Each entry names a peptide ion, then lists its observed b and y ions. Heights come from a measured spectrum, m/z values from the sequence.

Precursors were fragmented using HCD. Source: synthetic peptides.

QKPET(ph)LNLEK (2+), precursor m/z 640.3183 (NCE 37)
• 1023.476|56 = y(8)
• 616.366|62 = y(5)
• 576.289|13 = y(9) 2+
• 512.242|40 = y(8) 2+
• 503.282|81 = y(4)
• 389.239|39 = y(3)
• 276.155|40 = y(2)
• 147.113|100 = y(1)

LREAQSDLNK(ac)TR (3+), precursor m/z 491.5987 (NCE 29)
• 1027.517|3 = b(9)
• 913.474|7 = b(8)
• 875.458|19 = y(7)
• 800.390|78 = b(7)
• 788.426|12 = y(6)
• 685.363|7 = b(6)
• 673.399|35 = y(5)
• 598.331|31 = b(5)
• 560.315|100 = y(4)
• 470.272|22 = b(4)
• 446.272|41 = y(3)
• 400.698|9 = b(7) 2+
• 399.235|5 = b(3)
• 343.185|3 = b(6) 2+
• 337.203|8 = y(5) 2+
• 299.669|13 = b(5) 2+
• 280.661|4 = y(4) 2+
• 276.167|28 = y(2)
• 270.192|5 = b(2)
• 235.640|3 = b(4) 2+
• 223.640|1 = y(3) 2+
• 175.119|8 = y(1)

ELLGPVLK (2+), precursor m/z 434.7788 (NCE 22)
• 626.424|48 = y(6)
• 513.340|100 = y(5)
• 456.318|21 = y(4)
• 370.257|2 = y(7) 2+
• 313.715|36 = y(6) 2+
• 260.197|7 = y(2)
• 243.134|12 = b(2)
• 228.663|2 = y(4) 2+
• 147.113|7 = y(1)

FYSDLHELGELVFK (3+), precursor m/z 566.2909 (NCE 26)
• 934.524|5 = y(8)
• 805.482|6 = y(7)
• 775.398|45 = y(13) 2+
• 693.867|100 = y(12) 2+
• 692.398|6 = y(6)
• 650.351|2 = y(11) 2+
• 592.837|11 = y(10) 2+
• 536.295|6 = y(9) 2+
• 506.334|2 = y(4)
• 446.695|2 = b(7) 2+
• 393.250|2 = y(3)
• 311.139|13 = b(2)
• 294.181|7 = y(2)
• 147.113|3 = y(1)

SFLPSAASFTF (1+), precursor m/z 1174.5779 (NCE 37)
• 827.393|3 = y(8)
• 674.351|2 = b(7)
• 603.314|2 = b(6)
• 532.277|2 = b(5)
• 501.234|2 = y(4)
• 445.245|4 = b(4)
• 414.202|45 = y(3)
• 348.192|18 = b(3)
• 267.134|23 = y(2)
• 235.108|100 = b(2)
• 166.086|8 = y(1)

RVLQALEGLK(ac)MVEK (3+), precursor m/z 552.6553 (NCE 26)
• 1150.694|2 = b(10)
• 1088.602|1 = y(9)
• 980.589|4 = b(9)
• 975.518|54 = y(8)
• 867.505|18 = b(8)
• 846.475|61 = y(7)
• 810.483|14 = b(7)
• 789.454|11 = y(6)
• 681.441|35 = b(6)
• 676.370|32 = y(5)
• 575.851|4 = b(10) 2+
• 568.357|100 = b(5)
• 544.805|2 = y(9) 2+
• 506.264|15 = y(4)
• 497.319|19 = b(4)
• 488.263|6 = y(8) 2+
• 434.256|4 = b(8) 2+
• 423.741|10 = y(7) 2+
• 405.745|4 = b(7) 2+
• 395.231|4 = y(6) 2+
• 375.224|6 = y(3)
• 369.261|4 = b(3)
• 341.224|8 = b(6) 2+
• 338.689|5 = y(5) 2+
• 284.682|18 = b(5) 2+
• 276.155|8 = y(2)
• 249.163|13 = b(4) 2+
• 147.113|7 = y(1)